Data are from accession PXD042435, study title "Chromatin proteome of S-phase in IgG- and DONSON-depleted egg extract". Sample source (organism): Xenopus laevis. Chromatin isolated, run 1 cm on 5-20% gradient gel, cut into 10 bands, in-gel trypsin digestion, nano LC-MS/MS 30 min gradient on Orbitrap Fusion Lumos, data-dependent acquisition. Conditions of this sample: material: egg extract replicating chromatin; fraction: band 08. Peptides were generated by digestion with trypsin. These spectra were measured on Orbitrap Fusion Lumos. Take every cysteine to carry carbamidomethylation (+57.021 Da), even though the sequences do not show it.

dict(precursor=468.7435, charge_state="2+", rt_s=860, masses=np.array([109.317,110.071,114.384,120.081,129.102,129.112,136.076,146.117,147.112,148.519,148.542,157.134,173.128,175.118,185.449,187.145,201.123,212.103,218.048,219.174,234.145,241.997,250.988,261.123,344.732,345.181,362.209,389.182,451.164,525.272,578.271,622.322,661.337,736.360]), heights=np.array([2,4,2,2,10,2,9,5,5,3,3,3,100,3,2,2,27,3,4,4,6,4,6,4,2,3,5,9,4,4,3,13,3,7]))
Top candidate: SLNPYQSK
Match confidence: very high
Molecular formula: C41H65N11O14; Calculated monoisotopic mass: 935.4712 Da; Observed mass: 935.472 Da; Cleavage: one end was not made by the enzyme
Ion assignments: a2 = 173.128 | b2 = 201.123 | y5 = 622.322 | y1-H2O = 129.102 | immonium Y = 136.076 | internal PYQ = 389.182 | y6 = 736.360 | y2 = 234.145 | y3 = 362.209 | y1 = 147.112 | y4 = 525.272 | internal PY = 261.123 | y3-NH3 = 345.181 | internal NP = 212.103